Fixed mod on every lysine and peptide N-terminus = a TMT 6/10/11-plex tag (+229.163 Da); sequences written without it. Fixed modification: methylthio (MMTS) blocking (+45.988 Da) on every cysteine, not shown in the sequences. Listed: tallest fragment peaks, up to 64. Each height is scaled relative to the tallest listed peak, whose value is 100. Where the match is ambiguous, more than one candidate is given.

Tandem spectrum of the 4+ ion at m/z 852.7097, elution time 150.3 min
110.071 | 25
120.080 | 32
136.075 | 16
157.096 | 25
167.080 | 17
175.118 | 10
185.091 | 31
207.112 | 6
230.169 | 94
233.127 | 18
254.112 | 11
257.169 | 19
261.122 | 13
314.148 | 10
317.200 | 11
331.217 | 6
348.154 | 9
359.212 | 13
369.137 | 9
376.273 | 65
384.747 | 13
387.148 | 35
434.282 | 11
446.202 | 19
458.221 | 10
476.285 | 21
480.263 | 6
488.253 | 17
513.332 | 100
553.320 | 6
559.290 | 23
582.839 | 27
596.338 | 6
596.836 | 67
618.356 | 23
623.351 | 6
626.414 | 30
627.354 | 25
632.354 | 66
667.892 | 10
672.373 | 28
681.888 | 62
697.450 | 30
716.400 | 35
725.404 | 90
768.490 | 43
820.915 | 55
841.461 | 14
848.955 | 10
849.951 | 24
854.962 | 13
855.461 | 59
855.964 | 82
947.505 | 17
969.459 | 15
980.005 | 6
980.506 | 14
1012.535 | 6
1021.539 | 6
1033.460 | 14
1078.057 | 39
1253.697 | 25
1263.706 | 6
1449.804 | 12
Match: SYKGGPGSAVSPYPSFNPSSDVAALHK (firm, 99%)
Modified residues: only the fixed ones; Elemental formula: C146[13C]12H242N35[15N]3O45; Calculated monoisotopic mass: 3406.8130 Da; Precursor error: -1.0 ppm; Explained intensity: 79%; Backbone bonds with an ion: 17 of 26; Source protein: Annexin A1 (Anxa1, P07150); Residues: 27-53; Protein's organism: Rattus norvegicus; Observed mass: 3406.810 Da
Peak identities:
y2	513.33
whole tag	230.17
b11++	725.40
b13++ M+1	855.96
b8++	596.84
b9++	632.35
y1	376.27
b10++	681.89
b13++	855.46
y5	768.49
b17++	1078.06
internal-PSSD	387.15
b11-H2O++	716.40
immonium F	120.08
internal-SP	185.09
y3	626.41
y4	697.45
internal-SP-CO	157.10
y10++	627.35
y10	1253.70
immonium H	110.07
y14++	849.95
b5++	476.29
y2++	257.17
internal-PSFN	446.20
internal-PY-CO	233.13
internal-SP-H2O	167.08
b15++	947.51
immonium Y	136.08
y16++ M+1	980.51
y5++	384.75
internal-PY	261.12
b11	1449.80
y6++	434.28
b1	317.20
internal-SPY	348.15
y16++	980.01
b7++	553.32
b2	480.26
b9	1263.71
b9-H2O++	623.35

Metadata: Organisms in this study: Mus musculus and Rattus norvegicus. Proteins digested with trypsin, TMT 10-plex labelled, pooled, high-pH RP fractionated; biotinylated (formerly S-nitrosated) peptides enriched by avidin affinity; nano-LC C18 on Orbitrap, data-dependent CID MS/MS. The proteins had been digested by trypsin. The data come from Q Exactive HF.